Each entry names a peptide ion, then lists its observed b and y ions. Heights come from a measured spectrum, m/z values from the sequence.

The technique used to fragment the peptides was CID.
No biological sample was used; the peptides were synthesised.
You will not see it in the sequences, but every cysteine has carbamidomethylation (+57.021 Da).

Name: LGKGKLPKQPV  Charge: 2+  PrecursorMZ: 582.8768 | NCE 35
171.113 3 b2
215.139 846 y2
299.208 73 b3
341.218 5 y6++
343.198 56 y3
356.229 70 b4
405.266 4 y7++
411.782 65 b8++
433.777 21 y8++
471.293 39 y4
475.811 536 b9++
484.324 240 b5
497.824 225 y9++
524.337 613 b10++
526.335 153 y10++
568.345 491 y5
597.408 361 b6
681.429 197 y6
694.461 10 b7
809.524 46 y7
822.556 313 b8
866.546 313 y8
950.615 999 b9
994.641 2 y9

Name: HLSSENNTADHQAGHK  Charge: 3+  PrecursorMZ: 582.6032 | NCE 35
251.150 210 b2
277.632 23 b5++
284.172 12 y2
339.178 187 y6++
341.193 24 y3
391.675 12 b7++
412.230 38 y4
425.214 9 b4
442.199 25 b8++
477.717 11 b9++
482.733 61 y9++
535.231 62 b10++
539.755 255 y10++
540.289 255 y5
554.257 56 b5
603.760 82 b11++
661.298 36 y12++
668.300 144 b6
677.348 160 y6
703.308 44 b13++
731.819 99 b14++
748.330 999 y14++
782.343 44 b7
792.375 46 y7
800.348 256 b15++
804.872 534 y15++
863.412 55 y8
883.390 23 b8
954.428 23 b9
964.460 15 y9
1069.454 137 b10

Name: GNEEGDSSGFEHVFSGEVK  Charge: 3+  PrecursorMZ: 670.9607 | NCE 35
246.181 23 y2
260.142 8 y5++
301.114 33 b3
333.676 4 y6++
375.224 5 y3
383.211 9 y7++
430.157 49 b4
432.245 11 y4
451.740 21 y8++
487.178 18 b5
516.261 24 y9++
519.277 37 y5
589.796 47 y10++
602.205 79 b6
618.306 152 y11++
623.734 18 b12++
661.822 227 y12++
666.346 2 y6
689.237 12 b7
705.338 271 y13++
746.802 15 b14++
762.852 133 y14++
765.414 79 y7
776.269 11 b8
790.318 10 b15++
791.363 999 y15++
818.829 4 b16++
833.291 7 b9
855.884 547 y16++
883.350 40 b17++
902.473 27 y8
920.405 328 y17++
932.885 14 b18++
977.427 4 y18++
980.359 3 b10
1031.516 7 y9
1109.402 4 b11
1178.584 1 y10
1235.605 2 y11
1246.461 1 b12

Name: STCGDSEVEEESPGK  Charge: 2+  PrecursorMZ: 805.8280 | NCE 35
301.187 281 y3
349.118 15 b3
388.177 324 y7++
388.219 324 y4
406.139 15 b4
517.262 116 y5
521.166 106 b5
545.749 3 y10++
608.198 28 b6
646.304 266 y6
711.788 999 y13++
737.241 77 b7
762.312 67 y14++
775.347 486 y7
836.309 111 b8
874.415 339 y8
965.352 107 b9
1003.458 147 y9
1090.490 330 y10
1094.394 83 b10
1205.517 199 y11
1223.437 264 b11
1262.538 326 y12
1310.469 256 b12
1407.522 9 b13
1422.569 71 y13
1464.543 18 b14

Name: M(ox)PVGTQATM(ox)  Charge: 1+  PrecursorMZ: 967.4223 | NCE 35
338.138 41 y3
344.164 76 b3
401.185 21 b4
466.197 117 y4
502.233 101 b5
567.244 105 y5
624.266 733 y6
630.292 354 b6
701.329 497 b7
723.334 460 y7
802.376 999 b8
820.387 82 y8

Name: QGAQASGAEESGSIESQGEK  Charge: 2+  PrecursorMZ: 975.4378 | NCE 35
276.155 3 y2
333.177 153 y3
385.183 64 b4
456.220 63 b5
461.235 76 y4
511.243 2 y10++
543.252 62 b6
548.267 594 y5
600.274 23 b7
671.311 72 b8
677.310 693 y6
704.315 1 y14++
747.831 21 y15++
783.350 248 y16++
790.394 219 y7
800.353 119 b9
847.379 126 y17++
877.426 276 y8
882.898 166 y18++
911.409 135 y19++
929.396 220 b10
934.448 660 y9
1016.428 75 b11
1021.480 999 y10
1073.449 34 b12
1150.522 676 y11
1160.481 73 b13
1273.566 74 b14
1279.565 745 y12
1350.602 250 y13
1402.608 129 b15
1407.623 758 y14
1489.640 31 b16
1494.655 812 y15
1565.693 294 y16
1617.699 80 b17
1693.751 30 y17
1803.763 37 b19
1821.810 3 y19

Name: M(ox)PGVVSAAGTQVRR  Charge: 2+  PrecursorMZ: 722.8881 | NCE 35
245.095 8 b2
302.117 5 b3
331.220 10 y2
394.230 6 y7++
401.185 19 b4
430.288 8 y3
473.265 21 y9++
500.254 16 b5
558.347 18 y4
572.333 17 y11++
587.286 8 b6
600.844 225 y12++
635.832 13 b13++
649.370 38 y13++
658.323 999 b7
659.395 408 y5
716.416 4 y6
729.360 8 b8
786.381 5 b9
787.453 4 y7
858.490 10 y8
887.429 2 b10
945.522 82 y9
1015.488 6 b11
1044.591 12 y10
1114.556 2 b12
1143.659 2 y11
1200.681 3 y12
1270.657 16 b13
1297.734 15 y13

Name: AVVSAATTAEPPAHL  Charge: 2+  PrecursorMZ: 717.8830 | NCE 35
269.161 9 y2
270.181 5 b3
340.198 2 y3
357.213 4 b4
418.219 1 y8++
428.250 14 b5
437.251 19 y4
468.743 1 y9++
499.287 29 b6
504.261 1 y10++
534.303 999 y5
539.780 1 y11++
583.296 11 y12++
600.335 31 b7
632.830 27 y13++
652.336 16 b14++
663.346 140 y6
701.383 48 b8
734.383 120 y7
772.420 74 b9
835.431 81 y8
901.463 593 b10
936.479 72 y9
998.515 12 b11
1007.516 62 y10
1078.553 10 y11
1095.568 1 b12
1165.585 18 y12
1166.605 14 b13
1264.653 3 y13
1303.664 1 b14

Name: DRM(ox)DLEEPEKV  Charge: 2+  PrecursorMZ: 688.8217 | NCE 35
246.181 95 y2
272.135 13 b2
301.163 1 y5++
324.145 1 b5++
375.224 12 y3
388.666 1 b6++
419.171 16 b3
422.227 1 y7++
453.187 4 b7++
472.277 382 y4
501.713 23 b8++
534.198 154 b4
553.258 5 y9++
566.235 12 b9++
601.319 151 y5
630.282 64 b10++
631.308 668 y10++
647.282 139 b5
730.362 28 y6
776.324 353 b6
843.446 162 y7
905.367 999 b7
958.473 15 y8
1002.420 29 b8
1105.508 15 y9
1131.462 415 b9
1259.557 9 b10
1261.609 2 y10

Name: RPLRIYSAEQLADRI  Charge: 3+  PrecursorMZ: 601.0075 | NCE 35
184.126 2 b3++
202.119 2 y3++
254.161 24 b2
262.177 37 b4++
288.203 295 y2
294.179 9 y5++
358.208 14 y6++
367.245 19 b3
400.250 25 b6++
403.230 29 y3
443.767 30 b7++
458.248 19 y8++
474.267 109 y4
479.285 58 b8++
523.346 43 b4
543.806 464 b9++
583.296 476 y10++
587.351 108 y5
607.836 49 b10++
636.430 41 b5
639.838 7 y11++
664.378 125 b11++
699.896 107 b12++
715.410 101 y6
717.889 27 y12++
757.410 999 b13++
774.431 34 y13++
799.494 28 b6
822.957 464 y14++
835.460 19 b14++
844.452 37 y7
886.526 12 b7
915.489 44 y8
957.563 23 b8
1002.521 21 y9
1086.605 4 b9
1165.585 15 y10
1214.664 3 b10
1278.669 14 y11

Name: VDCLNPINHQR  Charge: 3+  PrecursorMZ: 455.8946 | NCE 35
152.092 1 y2++
175.119 6 y1
215.103 115 b2
220.622 3 y3++
277.643 9 y4++
303.178 8 y2
334.185 5 y5++
375.133 66 b3
382.712 146 y6++
439.733 219 y7++
440.236 219 y3
488.217 19 b4
496.275 227 y8++
532.253 5 b9++
554.279 85 y4
576.291 999 y9++
602.260 32 b5
633.804 618 y10++
667.363 7 y5
699.313 15 b6
764.416 18 y6
812.397 1 b7
878.459 2 y7
926.440 1 b8

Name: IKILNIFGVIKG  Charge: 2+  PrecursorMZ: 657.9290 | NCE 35
204.134 71 y2
242.186 274 b2
310.692 10 y6++
317.218 85 y3
355.270 169 b3
367.234 49 y7++
424.255 112 y8++
450.289 48 b8++
468.354 205 b4
473.308 153 y5
480.797 103 y9++
499.823 15 b9++
537.340 120 y10++
556.366 21 b10++
582.397 809 b5
601.387 529 y11++
620.377 999 y6
620.413 999 b11++
695.481 92 b6
733.461 55 y7
842.550 155 b7
847.504 309 y8
899.571 88 b8
960.588 567 y9
998.640 254 b9
1073.672 787 y10
1111.724 429 b10
1201.767 16 y11